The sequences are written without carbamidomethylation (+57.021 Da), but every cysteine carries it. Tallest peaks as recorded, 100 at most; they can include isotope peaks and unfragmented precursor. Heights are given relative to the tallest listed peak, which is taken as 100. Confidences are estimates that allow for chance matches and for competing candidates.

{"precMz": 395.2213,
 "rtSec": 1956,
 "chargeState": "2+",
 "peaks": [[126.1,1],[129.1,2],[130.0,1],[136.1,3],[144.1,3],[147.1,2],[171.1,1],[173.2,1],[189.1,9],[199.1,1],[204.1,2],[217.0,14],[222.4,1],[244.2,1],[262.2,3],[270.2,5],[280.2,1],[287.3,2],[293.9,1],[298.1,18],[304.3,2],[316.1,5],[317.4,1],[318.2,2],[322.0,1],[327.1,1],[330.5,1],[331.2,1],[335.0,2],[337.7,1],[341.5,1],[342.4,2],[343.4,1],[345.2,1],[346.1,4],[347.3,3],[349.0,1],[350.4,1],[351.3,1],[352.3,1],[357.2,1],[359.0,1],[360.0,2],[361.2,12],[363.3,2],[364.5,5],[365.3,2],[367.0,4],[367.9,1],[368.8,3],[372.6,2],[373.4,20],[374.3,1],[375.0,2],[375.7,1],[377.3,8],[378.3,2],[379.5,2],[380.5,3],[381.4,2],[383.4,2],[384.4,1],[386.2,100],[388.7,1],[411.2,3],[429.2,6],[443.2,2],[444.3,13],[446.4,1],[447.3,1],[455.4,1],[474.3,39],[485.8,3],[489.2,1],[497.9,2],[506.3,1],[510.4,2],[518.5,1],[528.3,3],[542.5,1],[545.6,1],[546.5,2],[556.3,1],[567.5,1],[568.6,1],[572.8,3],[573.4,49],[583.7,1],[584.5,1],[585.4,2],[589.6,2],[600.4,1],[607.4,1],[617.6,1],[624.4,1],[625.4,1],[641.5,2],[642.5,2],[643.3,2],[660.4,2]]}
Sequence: DTVLVDK (confident, 99%)
PTMs: none
Elemental formula: C34H60N8O13
Calculated monoisotopic mass: 788.4280 Da
Precursor error: +0.1 ppm
From protein: 1-pyrroline-5-carboxylate dehydrogenase (rocA, P39634)
Taxon: Bacillus subtilis
Interpreted peaks: y_1 (147.1), y_2 (262.2), y_3 (361.2), y_4 (474.3), y_5 (573.4), b_2 (217.0), b_3 (316.1), b_4 (429.2), b_5 (528.3), b_6 (643.3), y_1-H2O (129.1), b_3-H2O (298.1), b_4-H2O (411.2), b_5-H2O (510.4), a_2 (189.1), prec-H2O++ (386.2)

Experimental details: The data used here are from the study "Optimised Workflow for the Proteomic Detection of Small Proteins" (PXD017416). Sample: Bacillus subtilis subsp. subtilis str. 168. Experimental condition: strain: 168 trp+; material: cells; extract: Lys-C digest; method: LTQ Orbitrap Elite, CID. MS2 fragmentation method: CID. MS2 resolution: low (0.5 m/z tolerance).